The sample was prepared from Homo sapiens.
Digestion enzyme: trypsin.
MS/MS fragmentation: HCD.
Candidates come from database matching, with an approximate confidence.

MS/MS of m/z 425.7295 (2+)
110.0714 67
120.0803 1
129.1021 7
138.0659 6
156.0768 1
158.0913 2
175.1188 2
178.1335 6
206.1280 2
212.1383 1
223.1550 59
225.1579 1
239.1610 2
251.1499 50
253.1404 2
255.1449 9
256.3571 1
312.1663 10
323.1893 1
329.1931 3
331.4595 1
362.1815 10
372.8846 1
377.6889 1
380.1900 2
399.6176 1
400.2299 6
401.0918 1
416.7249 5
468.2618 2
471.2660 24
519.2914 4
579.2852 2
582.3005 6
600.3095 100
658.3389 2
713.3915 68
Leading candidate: HLEAAGPR
Confidence in the match: 99%
Alternative assignments: n/a
Mods: none
Elemental formula: C36H59N13O11
Intensity explained: 90%
Protein: Transmembrane channel-like protein 6 (TMC6, Q7Z403)
Species: Homo sapiens
Observed mass: 849.444 Da
Peaks accounted for:
110.0714: immonium H
158.0913: y_1-NH3
175.1188: y_1
223.1550: a_2
251.1499: b_2
255.1449: y_2-NH3
312.1663: y_3-NH3
329.1931: y_3
362.1815: b_3-H2O
380.1900: b_3
400.2299: y_4
416.7249: precursor-H2O^2+
471.2660: y_5
579.2852: b_6
582.3005: y_6-H2O
600.3095: y_6
713.3915: y_7